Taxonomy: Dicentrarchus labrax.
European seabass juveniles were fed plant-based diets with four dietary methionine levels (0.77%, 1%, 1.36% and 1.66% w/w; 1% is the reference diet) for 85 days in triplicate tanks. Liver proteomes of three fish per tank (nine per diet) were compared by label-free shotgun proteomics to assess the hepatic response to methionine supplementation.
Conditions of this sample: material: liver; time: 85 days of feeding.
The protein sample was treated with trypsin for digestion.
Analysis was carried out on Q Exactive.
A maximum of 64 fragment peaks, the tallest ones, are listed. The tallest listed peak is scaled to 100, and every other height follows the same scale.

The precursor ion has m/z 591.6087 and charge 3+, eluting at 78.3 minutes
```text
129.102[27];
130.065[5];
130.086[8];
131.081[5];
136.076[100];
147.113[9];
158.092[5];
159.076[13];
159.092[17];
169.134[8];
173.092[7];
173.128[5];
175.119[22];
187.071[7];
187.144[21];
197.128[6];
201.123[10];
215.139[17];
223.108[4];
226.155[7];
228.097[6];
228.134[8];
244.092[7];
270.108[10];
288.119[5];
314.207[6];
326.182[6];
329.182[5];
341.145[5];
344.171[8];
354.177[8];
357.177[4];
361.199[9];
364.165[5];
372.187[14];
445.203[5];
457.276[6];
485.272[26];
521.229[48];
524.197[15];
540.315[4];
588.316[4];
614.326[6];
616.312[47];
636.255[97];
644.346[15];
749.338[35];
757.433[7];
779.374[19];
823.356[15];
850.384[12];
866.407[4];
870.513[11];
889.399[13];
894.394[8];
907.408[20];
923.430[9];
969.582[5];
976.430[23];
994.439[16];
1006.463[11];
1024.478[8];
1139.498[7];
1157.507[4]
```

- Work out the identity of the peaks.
  175.119 y1, 361.199 y2, 521.229 y3, 636.255 y4, 749.338 y5, 850.384 y6, 907.408 y7, 994.439 y8, 1157.507 y9, 372.187 b4, 485.272 b5, 616.312 b6, 779.374 b7, 866.407 b8, 923.430 b9, 1024.478 b10, 158.092 y1-NH3, 344.171 y2-NH3, 889.399 y7-H2O, 445.203 y7-H2O++, 976.430 y8-H2O, 1139.498 y9-H2O, 354.177 b4-H2O, 1006.463 b10-H2O, 457.276 a5, 588.316 a6, 131.081 internal GT-CO, 159.076 internal GT, 187.071 internal AD, 187.144 internal TI-CO, 197.128 internal TI-H2O, 215.139 internal TI, 244.092 internal GAD, 357.177 internal GADI, 136.076 immonium Y, 159.092 immonium W

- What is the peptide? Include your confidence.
  KGADIMYSGTIDC(+57.02)WR (0.99)

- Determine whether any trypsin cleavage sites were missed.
  1 found, after K1.